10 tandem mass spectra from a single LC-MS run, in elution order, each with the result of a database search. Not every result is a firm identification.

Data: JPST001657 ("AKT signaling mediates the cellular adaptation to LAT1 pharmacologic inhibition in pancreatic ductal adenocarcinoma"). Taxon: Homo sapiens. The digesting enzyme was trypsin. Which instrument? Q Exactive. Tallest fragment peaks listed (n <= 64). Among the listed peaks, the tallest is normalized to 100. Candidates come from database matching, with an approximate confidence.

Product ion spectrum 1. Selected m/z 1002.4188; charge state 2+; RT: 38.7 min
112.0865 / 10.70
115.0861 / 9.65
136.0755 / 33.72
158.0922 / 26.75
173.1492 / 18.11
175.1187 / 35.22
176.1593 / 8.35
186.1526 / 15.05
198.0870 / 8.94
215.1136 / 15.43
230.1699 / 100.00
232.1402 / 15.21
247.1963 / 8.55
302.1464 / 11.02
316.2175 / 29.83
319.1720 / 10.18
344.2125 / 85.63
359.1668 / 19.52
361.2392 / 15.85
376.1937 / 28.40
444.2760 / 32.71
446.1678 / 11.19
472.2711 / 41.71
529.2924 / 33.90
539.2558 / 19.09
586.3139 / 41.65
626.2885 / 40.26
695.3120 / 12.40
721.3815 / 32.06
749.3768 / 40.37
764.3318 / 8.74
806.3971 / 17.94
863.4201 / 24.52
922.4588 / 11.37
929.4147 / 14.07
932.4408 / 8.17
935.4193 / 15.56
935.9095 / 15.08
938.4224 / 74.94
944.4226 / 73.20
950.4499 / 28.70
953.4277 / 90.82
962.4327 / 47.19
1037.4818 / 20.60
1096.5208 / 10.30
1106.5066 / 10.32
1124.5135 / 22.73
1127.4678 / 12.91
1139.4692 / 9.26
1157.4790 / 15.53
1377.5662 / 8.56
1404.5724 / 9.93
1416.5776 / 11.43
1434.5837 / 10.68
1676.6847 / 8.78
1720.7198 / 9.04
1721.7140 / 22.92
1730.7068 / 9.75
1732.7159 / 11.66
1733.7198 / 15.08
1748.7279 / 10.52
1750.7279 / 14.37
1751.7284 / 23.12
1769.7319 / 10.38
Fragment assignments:
175.1187 → y1+ +R
232.1402 → y2+ +G
319.1720 → y3+ +S
376.1937 → y4+ +G
539.2558 → y5+ +Y
626.2885 → y6+ +S
344.2125 → b1+ +[+229.1629]-N
472.2711 → b2+ +Q
529.2924 → b3+ +G
586.3139 → b4+ +G
749.3768 → b5+ +Y
806.3971 → b6+ +G
863.4201 → b7+ +G
950.4499 → b8+ +S
1037.4818 → b9+ +S
1124.5135 → b10+ +S
158.0922 → y1-NH3+
215.1136 → y2-NH3+
302.1464 → y3-NH3+
359.1668 → y4-NH3+
695.3120 → y7-H3PO4+
1157.4790 → y13-H3PO4+
1377.5662 → y15-H3PO4+
1434.5837 → y16-H3PO4+
932.4408 → b8-H2O+
1106.5066 → b10-H2O+
316.2175 → a1+
444.2760 → a2+
721.3815 → a5+
922.4588 → a8+
1096.5208 → a10+
953.4277 → parent-H3PO4++
112.0865 → imm. R-NH3
136.0755 → imm. Y
230.1699 → whole tag
Best match: [+229.1629]-NQGGYGGSSSSS[+79.9663]SYGSGR
Certainty: 0.90
Formula: C74[13C]4H120N24[15N]O35P | Backbone bonds with an ion: 16 of 17 | Order not fixed by the main ion series: S11-S12

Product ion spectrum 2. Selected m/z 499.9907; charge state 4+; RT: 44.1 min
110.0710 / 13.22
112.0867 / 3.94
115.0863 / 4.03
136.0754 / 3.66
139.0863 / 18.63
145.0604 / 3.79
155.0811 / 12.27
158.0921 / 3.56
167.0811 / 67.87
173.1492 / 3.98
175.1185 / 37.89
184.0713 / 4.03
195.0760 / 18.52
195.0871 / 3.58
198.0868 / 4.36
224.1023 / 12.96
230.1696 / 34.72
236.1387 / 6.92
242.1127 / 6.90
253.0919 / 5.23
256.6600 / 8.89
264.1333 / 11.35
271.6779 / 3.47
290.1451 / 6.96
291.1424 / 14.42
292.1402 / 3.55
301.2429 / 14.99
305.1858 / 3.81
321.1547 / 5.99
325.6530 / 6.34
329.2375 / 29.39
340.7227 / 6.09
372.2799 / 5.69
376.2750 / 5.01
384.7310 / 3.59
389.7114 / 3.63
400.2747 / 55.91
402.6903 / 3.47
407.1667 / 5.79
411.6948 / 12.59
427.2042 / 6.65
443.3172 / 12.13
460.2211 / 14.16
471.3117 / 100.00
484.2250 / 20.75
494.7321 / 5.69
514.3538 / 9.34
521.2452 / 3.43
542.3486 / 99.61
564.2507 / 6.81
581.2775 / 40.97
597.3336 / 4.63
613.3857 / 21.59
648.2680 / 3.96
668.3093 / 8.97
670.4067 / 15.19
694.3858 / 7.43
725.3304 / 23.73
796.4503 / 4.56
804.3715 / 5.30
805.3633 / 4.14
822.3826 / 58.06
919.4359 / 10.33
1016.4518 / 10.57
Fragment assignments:
175.1185 → y1+ +R
290.1451 → y2+ +D
427.2042 → y3+ +H
484.2250 → y4+ +G
581.2775 → y5+ +P
291.1424 → y5++
668.3093 → y6+ +S
725.3304 → y7+ +G
822.3826 → y8+ +P
411.6948 → y8++
919.4359 → y9+ +P
460.2211 → y9++
329.2375 → b1+ +[+229.1629]-V
400.2747 → b2+ +A
471.3117 → b3+ +A
542.3486 → b4+ +A
613.3857 → b5+ +A
670.4067 → b6+ +G
158.0921 → y1-NH3+
564.2507 → y5-NH3+
325.6530 → y6-H2O++
804.3715 → y8-H2O+
805.3633 → y8-NH3+
402.6903 → y8-H2O++
494.7321 → y10-H3PO4++
796.4503 → b8-H2O+
301.2429 → a1+
372.2799 → a2+
443.3172 → a3+
514.3538 → a4+
145.0604 → internal-GS
155.0811 → internal-GP
195.0871 → internal-GH
224.1023 → internal-SGP-H2O
242.1127 → internal-SGP
253.0919 → internal-HD
292.1402 → internal-PGH
407.1667 → internal-PGHD
110.0710 → imm. H
112.0867 → imm. R-NH3
230.1696 → whole tag
Best match: [+229.1629]-VAAAAGSGPS[+79.9663]PPGSPGHDR
Certainty: 0.95
Formula: C78[13C]4H131N25[15N]O30P | Backbone bonds with an ion: 15 of 18 | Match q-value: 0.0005 | Taxon: Homo sapiens | Order not fixed by the main ion series: S7-S10

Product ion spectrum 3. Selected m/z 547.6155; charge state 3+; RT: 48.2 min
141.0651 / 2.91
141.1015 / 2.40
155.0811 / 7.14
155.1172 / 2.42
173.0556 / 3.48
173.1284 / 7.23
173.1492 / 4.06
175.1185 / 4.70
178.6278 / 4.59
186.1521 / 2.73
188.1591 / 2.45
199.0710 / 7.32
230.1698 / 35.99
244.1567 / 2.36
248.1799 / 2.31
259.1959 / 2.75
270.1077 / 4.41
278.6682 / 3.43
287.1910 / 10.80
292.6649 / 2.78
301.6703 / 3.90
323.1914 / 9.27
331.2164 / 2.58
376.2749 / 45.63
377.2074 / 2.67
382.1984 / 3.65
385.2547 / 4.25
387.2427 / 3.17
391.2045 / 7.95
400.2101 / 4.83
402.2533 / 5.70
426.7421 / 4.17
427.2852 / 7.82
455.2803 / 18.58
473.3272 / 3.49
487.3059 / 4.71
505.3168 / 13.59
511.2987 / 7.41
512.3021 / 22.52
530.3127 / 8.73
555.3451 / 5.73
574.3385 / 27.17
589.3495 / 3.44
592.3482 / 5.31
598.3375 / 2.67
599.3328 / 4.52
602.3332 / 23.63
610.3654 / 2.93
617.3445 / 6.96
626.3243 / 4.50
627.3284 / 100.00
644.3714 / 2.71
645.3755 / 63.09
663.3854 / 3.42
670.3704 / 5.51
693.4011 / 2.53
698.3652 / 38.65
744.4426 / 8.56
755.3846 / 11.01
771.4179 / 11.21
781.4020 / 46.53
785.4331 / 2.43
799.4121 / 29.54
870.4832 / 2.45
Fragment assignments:
376.2749 → y1+ +K[+229.1629]
505.3168 → y2+ +E
287.1910 → b1+ +[+229.1629]-G
455.2803 → b3+ +PA
512.3021 → b4+ +G
627.3284 → b5+ +D
698.3652 → b6+ +A
799.4121 → b7+ +T
487.3059 → y2-H2O+
244.1567 → y2-H2O++
574.3385 → y3-H3PO4+
645.3755 → y4-H3PO4+
323.1914 → y4-H3PO4++
744.4426 → y5-H3PO4+
781.4020 → b7-H2O+
259.1959 → a1+
427.2852 → a3+
599.3328 → a5+
670.3704 → a6+
771.4179 → a7+
173.0556 → internal-GD
230.1698 → whole tag
Best match: [+229.1629]-GPAGDATVAS[+79.9663]EK[+229.1629]
Certainty: 0.99
Formula: C61[13C]8H116N15[15N]2O26P | Backbone bonds with an ion: 8 of 11 | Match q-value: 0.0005 | Taxon: Homo sapiens | Order not fixed by the main ion series: P2-A3, V8-S10

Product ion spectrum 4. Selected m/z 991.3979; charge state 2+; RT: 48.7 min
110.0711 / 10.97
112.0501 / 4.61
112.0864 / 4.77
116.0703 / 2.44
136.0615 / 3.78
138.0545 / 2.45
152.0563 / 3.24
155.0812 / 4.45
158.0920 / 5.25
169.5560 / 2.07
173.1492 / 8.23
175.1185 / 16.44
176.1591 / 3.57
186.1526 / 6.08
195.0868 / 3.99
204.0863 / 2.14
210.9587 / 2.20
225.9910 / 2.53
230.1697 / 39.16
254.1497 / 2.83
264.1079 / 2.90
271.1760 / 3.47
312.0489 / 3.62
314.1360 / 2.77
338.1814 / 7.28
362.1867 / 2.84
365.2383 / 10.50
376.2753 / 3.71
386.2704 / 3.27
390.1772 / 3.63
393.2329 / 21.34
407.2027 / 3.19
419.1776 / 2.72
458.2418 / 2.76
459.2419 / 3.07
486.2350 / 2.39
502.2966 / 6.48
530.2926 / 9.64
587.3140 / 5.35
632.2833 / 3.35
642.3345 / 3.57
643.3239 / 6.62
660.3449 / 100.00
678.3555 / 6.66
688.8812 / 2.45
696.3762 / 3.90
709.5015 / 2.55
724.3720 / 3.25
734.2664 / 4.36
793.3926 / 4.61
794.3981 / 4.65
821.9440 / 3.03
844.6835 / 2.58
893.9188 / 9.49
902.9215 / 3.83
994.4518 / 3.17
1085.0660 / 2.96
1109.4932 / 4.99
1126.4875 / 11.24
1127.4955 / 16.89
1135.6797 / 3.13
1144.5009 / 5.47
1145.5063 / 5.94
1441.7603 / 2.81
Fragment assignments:
175.1185 → y1+ +R
338.1814 → y2+ +Y
393.2329 → b1+ +[+229.1629]-Y
530.2926 → b2+ +H
587.3140 → b3+ +G
724.3720 → b4+ +H
158.0920 → y1-NH3+
407.2027 → y3-H3PO4+
660.3449 → y6-H3PO4+
793.3926 → b5-H3PO4+
1126.4875 → b8-H3PO4+
365.2383 → a1+
502.2966 → a2+
696.3762 → a4+
155.0812 → internal-PG
195.0868 → internal-HG
254.1497 → internal-PGV
110.0711 → imm. H
112.0864 → imm. R-NH3
230.1697 → whole tag
794.3981 → b5-H3PO4+ isotope
Best match: [+229.1629]-YHGHS[+79.9663]MSDPGVS[+79.9663]YR
Certainty: 0.75
Other candidates: [+229.1629]-YHGHSMS[+79.9663]DPGVS[+79.9663]YR, probability 0.25
Same sequence; the site is what is uncertain.

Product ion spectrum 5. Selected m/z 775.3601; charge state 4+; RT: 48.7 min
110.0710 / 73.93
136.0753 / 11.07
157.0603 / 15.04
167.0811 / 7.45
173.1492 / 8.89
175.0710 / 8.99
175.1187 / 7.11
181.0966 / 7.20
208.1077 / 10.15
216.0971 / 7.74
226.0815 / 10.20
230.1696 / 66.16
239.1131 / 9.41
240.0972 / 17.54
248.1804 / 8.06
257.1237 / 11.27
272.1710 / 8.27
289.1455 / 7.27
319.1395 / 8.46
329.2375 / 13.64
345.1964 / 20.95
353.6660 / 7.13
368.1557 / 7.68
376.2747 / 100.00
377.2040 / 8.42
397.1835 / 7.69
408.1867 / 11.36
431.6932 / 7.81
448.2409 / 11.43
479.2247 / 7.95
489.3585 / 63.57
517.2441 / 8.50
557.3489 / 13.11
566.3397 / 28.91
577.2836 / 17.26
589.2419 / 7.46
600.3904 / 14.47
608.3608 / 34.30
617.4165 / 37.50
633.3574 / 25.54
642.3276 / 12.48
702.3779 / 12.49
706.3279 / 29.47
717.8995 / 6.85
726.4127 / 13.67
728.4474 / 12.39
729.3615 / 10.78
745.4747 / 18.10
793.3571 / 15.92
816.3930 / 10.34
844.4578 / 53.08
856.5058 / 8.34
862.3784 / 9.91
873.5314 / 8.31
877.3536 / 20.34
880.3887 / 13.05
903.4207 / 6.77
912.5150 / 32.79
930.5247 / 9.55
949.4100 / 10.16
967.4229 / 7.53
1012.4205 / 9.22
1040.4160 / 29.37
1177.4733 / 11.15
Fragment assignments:
376.2747 → y1+ +K[+229.1629]
489.3585 → y2+ +L
617.4165 → y3+ +Q
745.4747 → y4+ +Q
873.5314 → y5+ +Q
377.2040 → b1+ +[+229.1629]-M[+15.9949]
448.2409 → b2+ +A
577.2836 → b3+ +E
706.3279 → b4+ +E
793.3571 → b5+ +S
880.3887 → b6+ +S
967.4229 → b7+ +S
600.3904 → y3-NH3+
728.4474 → y4-NH3+
856.5058 → y5-NH3+
642.3276 → b4-CH4SO+
729.3615 → b5-CH4SO+
816.3930 → b6-CH4SO+
862.3784 → b6-H2O+
903.4207 → b7-CH4SO+
949.4100 → b7-H2O+
230.1696 → whole tag
Best match: [+229.1629]-M[+15.9949]AEESSSSSSSSS[+79.9663]PTAATSQQQQLK[+229.1629]
Certainty: 0.30
Other candidates: [+229.1629]-M[+15.9949]AEESSSSS[+79.9663]SSSSPTAATSQQQQLK[+229.1629], probability 0.10; [+229.1629]-M[+15.9949]AEESSSS[+79.9663]SSSSSPTAATSQQQQLK[+229.1629], probability 0.10; [+229.1629]-M[+15.9949]AEESSSSSS[+79.9663]SSSPTAATSQQQQLK[+229.1629], probability 0.10
Same sequence; the site is what is uncertain.

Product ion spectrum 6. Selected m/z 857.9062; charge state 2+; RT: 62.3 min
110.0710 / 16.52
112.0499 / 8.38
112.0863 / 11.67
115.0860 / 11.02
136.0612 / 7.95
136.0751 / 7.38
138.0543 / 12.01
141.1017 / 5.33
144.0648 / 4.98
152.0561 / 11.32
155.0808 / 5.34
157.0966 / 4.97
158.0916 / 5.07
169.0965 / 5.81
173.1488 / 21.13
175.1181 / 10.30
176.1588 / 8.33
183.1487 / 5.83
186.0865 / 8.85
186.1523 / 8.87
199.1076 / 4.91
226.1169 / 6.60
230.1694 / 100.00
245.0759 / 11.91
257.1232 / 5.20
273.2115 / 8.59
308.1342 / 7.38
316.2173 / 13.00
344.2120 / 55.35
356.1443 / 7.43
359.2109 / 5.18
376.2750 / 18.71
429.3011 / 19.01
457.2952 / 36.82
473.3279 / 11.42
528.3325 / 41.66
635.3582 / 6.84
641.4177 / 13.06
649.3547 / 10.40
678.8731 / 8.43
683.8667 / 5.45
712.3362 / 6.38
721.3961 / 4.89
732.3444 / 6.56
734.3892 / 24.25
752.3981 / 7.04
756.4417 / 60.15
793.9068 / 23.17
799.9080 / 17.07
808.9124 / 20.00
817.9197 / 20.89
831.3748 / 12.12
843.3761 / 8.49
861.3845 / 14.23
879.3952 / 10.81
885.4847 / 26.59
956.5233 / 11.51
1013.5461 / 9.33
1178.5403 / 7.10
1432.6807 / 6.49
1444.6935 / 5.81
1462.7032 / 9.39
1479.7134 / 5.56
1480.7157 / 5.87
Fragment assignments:
344.2120 → b1+ +[+229.1629]-N
457.2952 → b2+ +L
528.3325 → b3+ +A
641.4177 → b4+ +L
756.4417 → b5+ +D
885.4847 → b6+ +E
956.5233 → b7+ +A
1013.5461 → b8+ +G
649.3547 → b10++ +QR
732.3444 → y7-H3PO4+
861.3845 → y8-H3PO4+
683.8667 → b11-H3PO4++
734.3892 → b12-H3PO4++
316.2173 → a1+
429.3011 → a2+
808.9124 → parent-H3PO4++
158.0916 → internal-GQ-CO
186.0865 → internal-GQ
245.0759 → internal-DE
257.1232 → internal-AGQ
112.0863 → imm. R-NH3
230.1694 → whole tag
Best match: [+229.1629]-NLALDEAGQRS[+79.9663]TM
Certainty: 0.80
Other candidates: [+229.1629]-NLALDEAGQRST[+79.9663]M, probability 0.15
Same sequence; the site is what is uncertain.
Taxon: Homo sapiens

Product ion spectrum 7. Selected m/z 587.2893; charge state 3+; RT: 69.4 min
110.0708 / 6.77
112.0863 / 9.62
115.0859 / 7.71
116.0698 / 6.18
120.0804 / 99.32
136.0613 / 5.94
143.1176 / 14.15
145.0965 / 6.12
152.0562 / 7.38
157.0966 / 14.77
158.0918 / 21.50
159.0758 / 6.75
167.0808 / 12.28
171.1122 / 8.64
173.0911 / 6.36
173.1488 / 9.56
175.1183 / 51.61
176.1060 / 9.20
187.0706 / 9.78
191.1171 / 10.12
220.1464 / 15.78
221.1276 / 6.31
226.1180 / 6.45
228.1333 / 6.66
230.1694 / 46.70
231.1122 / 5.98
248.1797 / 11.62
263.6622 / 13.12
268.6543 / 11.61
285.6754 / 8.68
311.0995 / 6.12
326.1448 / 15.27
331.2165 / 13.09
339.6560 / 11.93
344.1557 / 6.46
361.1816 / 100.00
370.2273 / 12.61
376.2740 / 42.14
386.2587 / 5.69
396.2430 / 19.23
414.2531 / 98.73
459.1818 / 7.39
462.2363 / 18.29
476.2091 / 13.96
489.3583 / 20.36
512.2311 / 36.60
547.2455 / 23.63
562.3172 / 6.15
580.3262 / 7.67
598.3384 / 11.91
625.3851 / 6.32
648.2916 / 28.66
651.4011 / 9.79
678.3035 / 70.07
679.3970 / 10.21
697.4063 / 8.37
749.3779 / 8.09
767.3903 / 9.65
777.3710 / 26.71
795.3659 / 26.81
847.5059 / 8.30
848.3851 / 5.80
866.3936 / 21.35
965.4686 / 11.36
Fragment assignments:
175.1183 → y1+ +R
361.1816 → y3+ +GE
476.2091 → y4+ +D
547.2455 → y5+ +A
648.2916 → y6+ +T
795.3659 → y7+ +F
866.3936 → y8+ +A
965.4686 → y9+ +V
331.2165 → b1+ +[+229.1629]-T
512.2311 → b2+ +T[+79.9663]
158.0918 → y1-NH3+
344.1557 → y3-NH3+
459.1818 → y4-NH3+
848.3851 → y8-H2O+
414.2531 → b2-H3PO4+
598.3384 → b4-H3PO4+
678.3035 → b4-H2O+
697.4063 → b5-H3PO4+
777.3710 → b5-H2O+
143.1176 → internal-VA-CO
145.0965 → internal-TA-CO
159.0758 → internal-AD-CO
171.1122 → internal-VA
173.0911 → internal-TA
187.0706 → internal-AD
112.0863 → imm. R-NH3
120.0804 → imm. F
230.1694 → whole tag
Best match: [+229.1629]-TT[+79.9663]PSVVAFTADGER
Certainty: 0.99
Formula: C70[13C]4H120N18[15N]O28P | Backbone bonds with an ion: 10 of 13 | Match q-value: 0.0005 | Taxon: Homo sapiens | Order not fixed by the main ion series: P3-V5, G12-E13

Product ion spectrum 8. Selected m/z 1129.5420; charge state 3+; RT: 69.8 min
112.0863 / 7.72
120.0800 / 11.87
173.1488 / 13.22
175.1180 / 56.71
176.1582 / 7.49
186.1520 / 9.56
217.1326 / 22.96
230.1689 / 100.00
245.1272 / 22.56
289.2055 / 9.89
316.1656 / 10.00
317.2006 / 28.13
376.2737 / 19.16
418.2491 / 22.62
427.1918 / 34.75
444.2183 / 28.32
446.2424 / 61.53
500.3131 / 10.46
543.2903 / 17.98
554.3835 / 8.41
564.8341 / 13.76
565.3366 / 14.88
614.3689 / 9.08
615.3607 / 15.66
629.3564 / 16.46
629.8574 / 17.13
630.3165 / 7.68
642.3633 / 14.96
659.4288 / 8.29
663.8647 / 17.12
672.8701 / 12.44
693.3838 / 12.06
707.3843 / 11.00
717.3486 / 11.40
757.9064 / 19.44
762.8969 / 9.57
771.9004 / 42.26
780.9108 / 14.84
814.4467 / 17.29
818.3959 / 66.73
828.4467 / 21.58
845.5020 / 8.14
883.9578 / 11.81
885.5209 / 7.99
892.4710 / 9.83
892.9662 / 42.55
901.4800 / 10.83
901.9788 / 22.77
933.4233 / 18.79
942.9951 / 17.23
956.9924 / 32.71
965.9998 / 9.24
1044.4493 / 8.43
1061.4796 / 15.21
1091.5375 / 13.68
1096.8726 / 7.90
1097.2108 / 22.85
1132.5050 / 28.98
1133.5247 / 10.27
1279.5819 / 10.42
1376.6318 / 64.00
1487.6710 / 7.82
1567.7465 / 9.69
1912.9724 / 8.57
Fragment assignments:
175.1180 → y1+ +R
444.2183 → y4+ +GPD
630.3165 → y6+ +SV
717.3486 → y7+ +S
818.3959 → y8+ +T
933.4233 → y9+ +D
1061.4796 → y10+ +Q
1279.5819 → y12+ +FA
1376.6318 → y13+ +P
317.2006 → b1+ +[+229.1629]-S
446.2424 → b2+ +E
543.2903 → b3+ +P
642.3633 → b4+ +V
500.3131 → b5++ +K[+229.1629]
564.8341 → b6++ +E
629.3564 → b7++ +E
672.8701 → b8++ +S
427.1918 → y4-NH3+
1044.4493 → y10-NH3+
1487.6710 → y14-NH3+
663.8647 → b8-H2O++
707.3843 → b9-H3PO4++
771.9004 → b10-H3PO4++
828.4467 → b11-H3PO4++
892.9662 → b12-H3PO4++
1912.9724 → b13-H3PO4+
956.9924 → b13-H3PO4++
289.2055 → a1+
418.2491 → a2+
614.3689 → a4+
1096.8726 → parent-H3PO4+++
217.1326 → internal-PF-CO
245.1272 → internal-PF
316.1656 → internal-PFA
554.3835 → internal-PVK[+229.1629]
112.0863 → imm. R-NH3
120.0800 → imm. F
230.1689 → whole tag
565.3366 → b6++ isotope
629.8574 → b7++ isotope
1097.2108 → parent-H3PO4+++ isotope
Best match: [+229.1629]-SEPVK[+229.1629]EESS[+79.9663]ELEQPFAQDTSSVGPDR
Certainty: 0.55
Other candidates: [+229.1629]-SEPVK[+229.1629]EES[+79.9663]SELEQPFAQDTSSVGPDR, probability 0.40
Same sequence; the site is what is uncertain.

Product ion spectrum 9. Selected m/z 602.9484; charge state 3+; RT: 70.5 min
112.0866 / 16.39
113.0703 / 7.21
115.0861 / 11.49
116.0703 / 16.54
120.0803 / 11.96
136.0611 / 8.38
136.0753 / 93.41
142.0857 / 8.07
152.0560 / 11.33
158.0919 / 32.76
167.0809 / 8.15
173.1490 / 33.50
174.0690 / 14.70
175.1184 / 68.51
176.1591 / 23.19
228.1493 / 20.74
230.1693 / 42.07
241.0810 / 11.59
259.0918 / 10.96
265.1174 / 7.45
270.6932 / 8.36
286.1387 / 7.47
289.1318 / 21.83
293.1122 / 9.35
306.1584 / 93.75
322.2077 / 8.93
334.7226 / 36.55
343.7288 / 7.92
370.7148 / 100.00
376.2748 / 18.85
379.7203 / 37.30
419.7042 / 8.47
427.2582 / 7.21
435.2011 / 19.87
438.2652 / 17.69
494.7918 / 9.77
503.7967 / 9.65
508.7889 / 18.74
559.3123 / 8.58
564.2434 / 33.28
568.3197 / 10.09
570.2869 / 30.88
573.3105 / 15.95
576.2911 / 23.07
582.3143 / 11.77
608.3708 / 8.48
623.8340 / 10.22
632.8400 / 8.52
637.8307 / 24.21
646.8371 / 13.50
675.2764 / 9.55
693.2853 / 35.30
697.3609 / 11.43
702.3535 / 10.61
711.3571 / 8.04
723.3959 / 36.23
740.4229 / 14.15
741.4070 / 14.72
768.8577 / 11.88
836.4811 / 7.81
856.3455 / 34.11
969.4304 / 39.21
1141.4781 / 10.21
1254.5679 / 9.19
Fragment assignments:
175.1184 → y1+ +R
306.1584 → y2+ +M
435.2011 → y3+ +E
564.2434 → y4+ +E
693.2853 → y5+ +E
856.3455 → y6+ +Y
969.4304 → y7+ +L
1141.4781 → y9+ +GD
1254.5679 → y10+ +L
419.7042 → b5++
158.0919 → y1-NH3+
289.1318 → y2-NH3+
675.2764 → y5-H2O+
228.1493 → b2-H3PO4++
740.4229 → b5-H3PO4+
370.7148 → b5-H3PO4++
427.2582 → b6-H3PO4++
508.7889 → b7-H3PO4++
573.3105 → b8-H3PO4++
637.8307 → b9-H3PO4++
702.3535 → b10-H3PO4++
570.2869 → parent-H3PO4+++
241.0810 → internal-EE-H2O
259.0918 → internal-EE
265.1174 → internal-YE-CO
286.1387 → internal-LGD
293.1122 → internal-YE
112.0866 → imm. R-NH3
136.0753 → imm. Y
230.1693 → whole tag
Best match: [+229.1629]-S[+79.9663]RLGDLYEEEMR
Certainty: 0.99
Formula: C70[13C]4H121N19[15N]O28PS | Backbone bonds with an ion: 9 of 11 | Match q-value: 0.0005 | Taxon: Homo sapiens | Order not fixed by the main ion series: S1-R2, G4-D5

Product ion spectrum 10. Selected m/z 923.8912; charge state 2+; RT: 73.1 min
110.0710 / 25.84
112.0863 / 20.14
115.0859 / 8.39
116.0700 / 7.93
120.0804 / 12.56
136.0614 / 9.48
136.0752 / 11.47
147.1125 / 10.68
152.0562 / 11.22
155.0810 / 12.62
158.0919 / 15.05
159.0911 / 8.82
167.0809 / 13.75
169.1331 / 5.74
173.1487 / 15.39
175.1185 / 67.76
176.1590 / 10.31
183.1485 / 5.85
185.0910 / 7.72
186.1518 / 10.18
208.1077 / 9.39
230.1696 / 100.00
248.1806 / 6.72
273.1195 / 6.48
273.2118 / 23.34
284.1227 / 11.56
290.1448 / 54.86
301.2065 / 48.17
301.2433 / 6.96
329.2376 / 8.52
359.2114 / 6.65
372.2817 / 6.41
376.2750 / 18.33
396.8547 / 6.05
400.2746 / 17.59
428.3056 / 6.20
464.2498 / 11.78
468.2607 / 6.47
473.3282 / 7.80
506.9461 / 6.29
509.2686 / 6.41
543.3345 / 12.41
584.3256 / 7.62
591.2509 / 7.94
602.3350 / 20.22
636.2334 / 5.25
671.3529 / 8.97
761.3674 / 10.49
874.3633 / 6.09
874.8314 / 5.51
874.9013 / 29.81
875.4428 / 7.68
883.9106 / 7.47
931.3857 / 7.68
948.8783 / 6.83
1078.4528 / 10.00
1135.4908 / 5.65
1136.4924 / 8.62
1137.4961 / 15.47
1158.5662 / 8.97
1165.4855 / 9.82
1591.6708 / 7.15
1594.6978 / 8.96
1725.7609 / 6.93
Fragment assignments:
175.1185 → y1+ +R
290.1448 → y2+ +D
591.2509 → y4+ +WD
874.3633 → y7+ +PGE
931.3857 → y8+ +G
1078.4528 → y9+ +F
301.2065 → b1+ +[+229.1629]-A
400.2746 → b2+ +V
602.3350 → b4+ +SD
158.0919 → y1-NH3+
273.1195 → y2-NH3+
584.3256 → b4-H2O+
671.3529 → b5-H3PO4+
875.4428 → b7-H3PO4+
1158.5662 → b10-H3PO4+
273.2118 → a1+
372.2817 → a2+
874.9013 → parent-H3PO4++
155.0810 → internal-GP
284.1227 → internal-PGE
112.0863 → imm. R-NH3
120.0804 → imm. F
159.0911 → imm. W
230.1696 → whole tag
Best match: [+229.1629]-AVSDS[+79.9663]FGPGEWDDR
Certainty: 0.65
Other candidates: [+229.1629]-AVS[+79.9663]DSFGPGEWDDR, probability 0.20
Same sequence; the site is what is uncertain.
Taxon: Homo sapiens